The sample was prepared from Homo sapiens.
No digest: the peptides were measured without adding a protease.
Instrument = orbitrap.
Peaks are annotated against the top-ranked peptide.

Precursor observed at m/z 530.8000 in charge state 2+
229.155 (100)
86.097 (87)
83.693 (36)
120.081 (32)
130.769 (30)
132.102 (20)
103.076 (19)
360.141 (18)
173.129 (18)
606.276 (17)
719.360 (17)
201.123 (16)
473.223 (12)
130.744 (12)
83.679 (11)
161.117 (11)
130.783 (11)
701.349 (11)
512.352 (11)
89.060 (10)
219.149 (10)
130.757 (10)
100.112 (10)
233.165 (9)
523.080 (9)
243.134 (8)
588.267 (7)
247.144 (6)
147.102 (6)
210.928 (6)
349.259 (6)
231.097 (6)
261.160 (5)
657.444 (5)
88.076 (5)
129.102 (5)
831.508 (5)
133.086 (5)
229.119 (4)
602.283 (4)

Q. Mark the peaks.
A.
mz,ion
132.10,y1 +L
229.16,y2 +P
247.14,b2 +FV
606.28,b5 +TEE
719.36,b6 +I
588.27,b5-H2O
701.35,b6-H2O
219.15,a2
173.13,int VT-CO
201.12,int VT
231.10,int TE
243.13,int EI
360.14,int TEE
473.22,int TEEI
86.10,imm. L/I
120.08,imm. F

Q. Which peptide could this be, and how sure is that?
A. FVTEEIIPL
Probability correct: 99%

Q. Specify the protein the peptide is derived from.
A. Eukaryotic translation initiation factor 3 subunit B (EIF3B, P55884), residues 802 to 810.